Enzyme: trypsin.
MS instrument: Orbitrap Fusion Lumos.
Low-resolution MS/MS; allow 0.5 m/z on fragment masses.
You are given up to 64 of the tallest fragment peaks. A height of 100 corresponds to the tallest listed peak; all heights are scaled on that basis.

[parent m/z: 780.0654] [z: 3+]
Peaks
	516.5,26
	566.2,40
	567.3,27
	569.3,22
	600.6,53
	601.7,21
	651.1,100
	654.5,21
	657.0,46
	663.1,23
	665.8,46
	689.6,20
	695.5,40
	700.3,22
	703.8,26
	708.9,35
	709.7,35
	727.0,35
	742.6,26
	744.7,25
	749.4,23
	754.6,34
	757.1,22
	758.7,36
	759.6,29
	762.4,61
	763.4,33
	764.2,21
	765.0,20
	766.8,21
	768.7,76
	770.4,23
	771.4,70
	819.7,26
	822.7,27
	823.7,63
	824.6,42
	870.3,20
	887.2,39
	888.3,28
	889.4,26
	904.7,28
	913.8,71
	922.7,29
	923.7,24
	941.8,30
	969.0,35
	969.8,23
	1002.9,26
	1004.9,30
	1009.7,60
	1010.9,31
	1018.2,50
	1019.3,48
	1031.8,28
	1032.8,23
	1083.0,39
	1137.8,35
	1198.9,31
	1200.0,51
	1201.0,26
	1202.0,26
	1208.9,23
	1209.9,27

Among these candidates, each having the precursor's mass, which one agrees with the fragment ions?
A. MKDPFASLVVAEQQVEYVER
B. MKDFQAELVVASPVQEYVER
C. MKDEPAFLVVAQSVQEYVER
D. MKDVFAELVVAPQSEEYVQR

MKDEPAFLVVAQSVQEYVER, candidate C.

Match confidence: 99%
Peak assignments:
  695.5 y5
  823.7 y6
  922.7 y7
  1009.7 y8
  1137.8 y9
  1208.9 y10
  819.7 b7
  516.5 b9 2+
  1202.0 b11
  665.8 b12 2+
  708.9 b13 2+
  758.7 b14 2+
  822.7 b15 2+
  887.2 b16 2+
  1018.2 b18 2+
  1083.0 b19 2+
  700.3 b13-H2O 2+
  566.2 b10 2+ or y4
  654.5 y11 2+ or b6-H2O
  824.6 y6 13C
  1010.9 y8 13C